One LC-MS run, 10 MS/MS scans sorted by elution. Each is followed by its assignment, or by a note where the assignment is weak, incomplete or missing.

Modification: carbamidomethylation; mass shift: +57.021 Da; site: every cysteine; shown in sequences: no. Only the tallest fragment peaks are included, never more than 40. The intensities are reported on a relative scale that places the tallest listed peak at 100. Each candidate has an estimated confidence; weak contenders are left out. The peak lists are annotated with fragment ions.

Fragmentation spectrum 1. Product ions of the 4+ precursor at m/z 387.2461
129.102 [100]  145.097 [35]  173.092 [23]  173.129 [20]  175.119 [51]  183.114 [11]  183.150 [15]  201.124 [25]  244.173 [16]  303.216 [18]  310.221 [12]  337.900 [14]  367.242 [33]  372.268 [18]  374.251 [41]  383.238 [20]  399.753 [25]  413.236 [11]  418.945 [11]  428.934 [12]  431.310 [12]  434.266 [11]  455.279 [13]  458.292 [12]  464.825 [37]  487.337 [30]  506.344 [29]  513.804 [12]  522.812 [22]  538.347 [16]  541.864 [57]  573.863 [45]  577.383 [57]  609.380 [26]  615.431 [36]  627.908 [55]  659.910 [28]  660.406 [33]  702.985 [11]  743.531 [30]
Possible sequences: no confident match

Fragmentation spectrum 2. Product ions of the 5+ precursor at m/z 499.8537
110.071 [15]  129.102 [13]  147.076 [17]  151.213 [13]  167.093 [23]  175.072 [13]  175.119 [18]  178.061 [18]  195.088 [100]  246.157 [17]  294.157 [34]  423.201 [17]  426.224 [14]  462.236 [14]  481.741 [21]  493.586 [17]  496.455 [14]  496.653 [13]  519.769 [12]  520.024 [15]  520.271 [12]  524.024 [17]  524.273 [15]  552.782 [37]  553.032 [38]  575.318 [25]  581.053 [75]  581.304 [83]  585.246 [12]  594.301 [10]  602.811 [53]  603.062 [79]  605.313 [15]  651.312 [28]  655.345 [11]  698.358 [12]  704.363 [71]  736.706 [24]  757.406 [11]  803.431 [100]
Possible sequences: no reliable match

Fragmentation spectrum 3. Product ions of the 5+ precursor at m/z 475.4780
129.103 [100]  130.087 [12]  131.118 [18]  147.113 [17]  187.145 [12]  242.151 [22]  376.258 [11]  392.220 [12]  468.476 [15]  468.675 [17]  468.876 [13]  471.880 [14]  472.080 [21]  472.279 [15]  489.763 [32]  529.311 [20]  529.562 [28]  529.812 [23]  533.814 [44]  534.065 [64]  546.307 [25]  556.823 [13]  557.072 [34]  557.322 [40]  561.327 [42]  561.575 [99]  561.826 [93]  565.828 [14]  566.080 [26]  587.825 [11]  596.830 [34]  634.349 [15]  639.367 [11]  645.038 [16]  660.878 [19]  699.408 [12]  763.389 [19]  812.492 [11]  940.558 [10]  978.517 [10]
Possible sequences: unknown

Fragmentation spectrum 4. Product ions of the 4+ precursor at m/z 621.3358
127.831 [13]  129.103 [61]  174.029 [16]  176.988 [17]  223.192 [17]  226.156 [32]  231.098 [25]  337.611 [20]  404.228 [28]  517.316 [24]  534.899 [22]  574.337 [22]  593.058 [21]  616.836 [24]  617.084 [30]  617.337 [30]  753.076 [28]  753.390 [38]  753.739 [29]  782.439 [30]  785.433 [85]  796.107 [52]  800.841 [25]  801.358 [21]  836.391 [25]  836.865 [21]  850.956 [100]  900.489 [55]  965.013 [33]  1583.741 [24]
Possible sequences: not identified

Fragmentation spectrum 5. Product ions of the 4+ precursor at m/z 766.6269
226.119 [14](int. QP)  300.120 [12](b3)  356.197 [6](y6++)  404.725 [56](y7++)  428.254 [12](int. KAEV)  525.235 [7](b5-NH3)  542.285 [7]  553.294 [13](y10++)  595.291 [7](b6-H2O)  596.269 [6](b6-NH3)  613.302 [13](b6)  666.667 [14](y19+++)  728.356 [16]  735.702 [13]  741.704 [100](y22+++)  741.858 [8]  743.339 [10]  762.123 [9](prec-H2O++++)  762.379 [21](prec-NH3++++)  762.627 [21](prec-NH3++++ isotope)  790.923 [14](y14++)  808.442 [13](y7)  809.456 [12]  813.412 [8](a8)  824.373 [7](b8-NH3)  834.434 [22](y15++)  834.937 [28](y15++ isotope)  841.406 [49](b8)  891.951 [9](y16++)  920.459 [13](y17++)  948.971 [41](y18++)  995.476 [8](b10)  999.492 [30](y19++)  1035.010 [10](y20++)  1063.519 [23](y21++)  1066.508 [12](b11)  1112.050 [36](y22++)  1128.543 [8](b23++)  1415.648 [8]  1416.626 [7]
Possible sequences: {"[Acetyl]-ADANKAEVPGATGGDSPHLQPAEPPGEPRR": "very likely, 90%"}

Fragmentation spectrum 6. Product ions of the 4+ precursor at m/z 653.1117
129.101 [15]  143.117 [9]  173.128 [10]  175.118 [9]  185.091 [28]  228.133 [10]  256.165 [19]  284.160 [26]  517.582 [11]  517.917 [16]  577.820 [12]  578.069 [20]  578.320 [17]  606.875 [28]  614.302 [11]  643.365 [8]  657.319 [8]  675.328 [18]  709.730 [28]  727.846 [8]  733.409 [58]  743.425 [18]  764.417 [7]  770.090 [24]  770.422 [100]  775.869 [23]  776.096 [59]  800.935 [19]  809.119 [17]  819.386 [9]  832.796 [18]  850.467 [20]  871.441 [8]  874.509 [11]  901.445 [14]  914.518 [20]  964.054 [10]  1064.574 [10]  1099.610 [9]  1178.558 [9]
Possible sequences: unknown

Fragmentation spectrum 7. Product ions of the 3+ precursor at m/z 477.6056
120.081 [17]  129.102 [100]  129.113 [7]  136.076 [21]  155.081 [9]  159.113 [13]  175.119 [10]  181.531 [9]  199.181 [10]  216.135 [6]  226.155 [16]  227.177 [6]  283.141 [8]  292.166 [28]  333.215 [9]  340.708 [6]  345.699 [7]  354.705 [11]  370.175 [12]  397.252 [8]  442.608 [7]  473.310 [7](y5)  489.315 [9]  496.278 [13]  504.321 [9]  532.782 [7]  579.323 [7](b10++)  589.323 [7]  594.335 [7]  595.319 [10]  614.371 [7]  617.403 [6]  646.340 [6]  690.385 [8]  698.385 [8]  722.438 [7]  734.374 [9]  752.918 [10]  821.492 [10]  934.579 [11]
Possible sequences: {"ISKLEQQMAKIAA": "toss-up, 60%"}

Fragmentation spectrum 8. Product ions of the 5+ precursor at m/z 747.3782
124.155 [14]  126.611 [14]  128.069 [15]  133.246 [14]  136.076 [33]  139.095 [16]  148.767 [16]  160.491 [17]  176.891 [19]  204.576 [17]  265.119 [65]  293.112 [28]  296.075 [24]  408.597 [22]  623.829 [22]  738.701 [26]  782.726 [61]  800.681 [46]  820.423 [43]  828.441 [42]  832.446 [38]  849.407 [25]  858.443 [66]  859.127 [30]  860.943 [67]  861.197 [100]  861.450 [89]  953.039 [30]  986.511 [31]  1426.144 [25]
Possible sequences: unknown

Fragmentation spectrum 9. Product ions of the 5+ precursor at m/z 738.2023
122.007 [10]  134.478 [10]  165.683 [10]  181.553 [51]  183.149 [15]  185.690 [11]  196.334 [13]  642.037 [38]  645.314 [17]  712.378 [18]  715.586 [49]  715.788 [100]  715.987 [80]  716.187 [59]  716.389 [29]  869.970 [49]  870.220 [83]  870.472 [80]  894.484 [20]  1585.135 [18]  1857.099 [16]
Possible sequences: no reliable match

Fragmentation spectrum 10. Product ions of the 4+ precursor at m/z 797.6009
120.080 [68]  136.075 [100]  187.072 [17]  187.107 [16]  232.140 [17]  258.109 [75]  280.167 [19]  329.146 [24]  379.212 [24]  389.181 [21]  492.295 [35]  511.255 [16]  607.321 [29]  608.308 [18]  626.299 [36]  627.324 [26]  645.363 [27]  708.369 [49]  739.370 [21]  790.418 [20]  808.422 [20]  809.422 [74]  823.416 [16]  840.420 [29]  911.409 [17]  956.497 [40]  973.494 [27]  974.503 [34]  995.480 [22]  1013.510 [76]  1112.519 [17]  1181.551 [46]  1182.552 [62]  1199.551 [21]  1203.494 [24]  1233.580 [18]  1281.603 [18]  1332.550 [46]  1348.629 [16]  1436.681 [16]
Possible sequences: not identified

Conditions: The biological material was derived from Homo sapiens. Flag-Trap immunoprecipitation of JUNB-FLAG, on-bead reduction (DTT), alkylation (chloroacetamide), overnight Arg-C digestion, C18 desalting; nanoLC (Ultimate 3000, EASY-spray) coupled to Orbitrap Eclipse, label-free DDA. Experimental condition: strain: HAP1; material: cells; genotype: ADO knockout, transfected with JUNB-FLAG plasmid; health: chronic myelogenous leukemia derived cell line; treatment: non-targeting control siRNA; dose: 25 nM siRNA; medium: IMDM; extract: JUNB-FLAG immunoprecipitation (Flag-Trap), Arg-C digest. Instrument = Orbitrap Eclipse; fragmentation = HCD.